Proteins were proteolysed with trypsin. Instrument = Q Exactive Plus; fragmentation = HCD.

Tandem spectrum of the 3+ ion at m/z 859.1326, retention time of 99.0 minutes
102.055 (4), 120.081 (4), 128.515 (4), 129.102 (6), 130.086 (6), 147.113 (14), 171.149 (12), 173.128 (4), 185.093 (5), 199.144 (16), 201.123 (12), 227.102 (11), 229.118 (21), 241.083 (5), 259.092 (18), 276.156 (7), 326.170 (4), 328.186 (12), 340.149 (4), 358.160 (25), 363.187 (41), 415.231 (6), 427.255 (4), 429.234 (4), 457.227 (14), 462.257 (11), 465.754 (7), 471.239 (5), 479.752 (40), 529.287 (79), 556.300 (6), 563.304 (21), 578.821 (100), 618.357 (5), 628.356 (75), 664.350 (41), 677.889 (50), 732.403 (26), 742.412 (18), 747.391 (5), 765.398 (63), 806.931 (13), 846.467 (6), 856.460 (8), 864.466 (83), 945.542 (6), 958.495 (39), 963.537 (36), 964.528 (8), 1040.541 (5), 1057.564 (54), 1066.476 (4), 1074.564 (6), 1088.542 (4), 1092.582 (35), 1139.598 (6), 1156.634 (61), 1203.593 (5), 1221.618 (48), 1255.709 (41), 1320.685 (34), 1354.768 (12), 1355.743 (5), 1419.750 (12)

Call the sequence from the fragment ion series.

The precursor ion at m/z 859.1326 carries charge 3+, so its neutral mass is 2574.376 Da.

Series: y; read from: C-terminus; start: water plus a proton (19.018):
y1 147.113: +128.095 = K
y2 276.156: +129.043 = E
y3 363.187: +87.031 = S
y4 462.257: +99.070 = V
y5 563.304: +101.047 = T
y6 664.350: +101.046 = T
y7 765.398: +101.048 = T
y8 864.466: +99.068 = V
y9 963.537: +99.071 = V
y10 1092.582: +129.045 = E
y11 1221.618: +129.036 = E
y12 1320.685: +99.067 = V
y13 1419.750: +99.065 = V
From the last y ion up to MH+: 1155.63 = a gap (residues unknown)

For the b series, read from the N-terminus and start from a proton (1.007):
b? 618.357: +617.350 = a gap (residues unknown)
b? 732.403: +114.046 = N
b? 958.495: +226.092 = maybe E + P; order not shown
b? 1057.564: +99.069 = V
b? 1156.634: +99.070 = V
b? 1255.709: +99.075 = V
b? 1354.768: +99.059 = V

Together the steps give <gap 617.350>N<gap 226.092>VVVVEEVVTTTVSEK, with each open stretch written as its mass.

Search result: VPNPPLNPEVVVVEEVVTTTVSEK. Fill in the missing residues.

Gap 617.350 -> VPNPPL (617.354)
Gap 226.092 -> PE (226.095)
Calculated mass 2574.379 Da; observed 2574.376 Da.

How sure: 85%
Also possible: PVNPPLNPEVVVVEEVVTTTVSEK, 10%
Fragment ions for the first candidate: 102.055 [immonium E]; 129.102 [y1-H2O]; 130.086 [y1-NH3]; 147.113 [y1]; 171.149 [internal VV-CO]; 173.128 [internal VT-CO]; 199.144 [internal VV]; 201.123 [internal VT]; 227.102 [internal PE]; 229.118 [internal EV]; 241.083 [internal EE-H2O]; 259.092 [internal EE]; 276.156 [y2]; 326.170 [internal PEV]; 328.186 [internal EVV]; 340.149 [internal VEE-H2O]; 358.160 [internal VEE]; 363.187 [y3]; 427.255 [internal EVVV]; 429.234 [internal EVVT]; 457.227 [internal VVEE]; 462.257 [y4]; 563.304 [y5]; 618.357 [b6]; 664.350 [y6]; 732.403 [b7]; 747.391 [y7-H2O]; 765.398 [y7]; 846.467 [y8-H2O]; 864.466 [y8]; 958.495 [b9]; 963.537 [y9]; 1040.541 [b10-NH3]; 1057.564 [b10]; 1074.564 [y10-H2O]; 1092.582 [y10]; 1139.598 [b11-NH3]; 1156.634 [b11]; 1203.593 [y11-H2O]; 1221.618 [y11]; 1255.709 [b12]; 1320.685 [y12]; 1354.768 [b13]; 1419.750 [y13]